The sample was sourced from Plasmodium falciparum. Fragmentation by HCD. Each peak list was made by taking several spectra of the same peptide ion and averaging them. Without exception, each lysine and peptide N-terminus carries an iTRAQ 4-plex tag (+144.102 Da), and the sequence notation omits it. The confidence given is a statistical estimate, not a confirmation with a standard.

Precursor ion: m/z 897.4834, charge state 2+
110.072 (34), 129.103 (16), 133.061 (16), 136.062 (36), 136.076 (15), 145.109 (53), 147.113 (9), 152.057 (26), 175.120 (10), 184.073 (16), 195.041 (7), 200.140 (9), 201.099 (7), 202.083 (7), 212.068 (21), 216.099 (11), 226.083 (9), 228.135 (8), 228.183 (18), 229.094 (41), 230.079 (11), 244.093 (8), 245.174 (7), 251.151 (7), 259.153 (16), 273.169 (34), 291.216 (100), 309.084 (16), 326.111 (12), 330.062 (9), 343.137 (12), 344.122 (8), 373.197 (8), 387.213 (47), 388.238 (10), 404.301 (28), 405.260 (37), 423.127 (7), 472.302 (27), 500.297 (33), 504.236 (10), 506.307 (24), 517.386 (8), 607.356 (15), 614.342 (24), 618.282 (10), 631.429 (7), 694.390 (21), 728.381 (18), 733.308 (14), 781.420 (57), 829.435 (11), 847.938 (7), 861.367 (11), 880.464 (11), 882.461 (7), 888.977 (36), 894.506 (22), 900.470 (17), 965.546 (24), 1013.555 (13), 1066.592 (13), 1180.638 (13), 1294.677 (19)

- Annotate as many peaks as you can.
  - 291.216: y1
- 405.260: y2
- 506.307: y3
- 607.356: y4
- 694.390: y5
- 781.420: y6
- 894.506: y7
- 965.546: y8
- 1066.592: y9
- 1180.638: y10
- 1294.677: y11
- 273.169: b1
- 387.213: b2
- 500.297: b3
- 614.342: b4
- 728.381: b5
- 829.435: b6
- 900.470: b7
- 1013.555: b8
- 882.461: b7-H2O
- 245.174: a1
- 472.302: a3
- 888.977: prec-NH3^2
- 200.140: NI-CO internal
- 201.099: NN-CO internal
- 216.099: NT internal
- 228.135: NI internal
- 229.094: NN internal
- 145.109: tag ion

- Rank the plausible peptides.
  QNINNTAISSTTNK - confident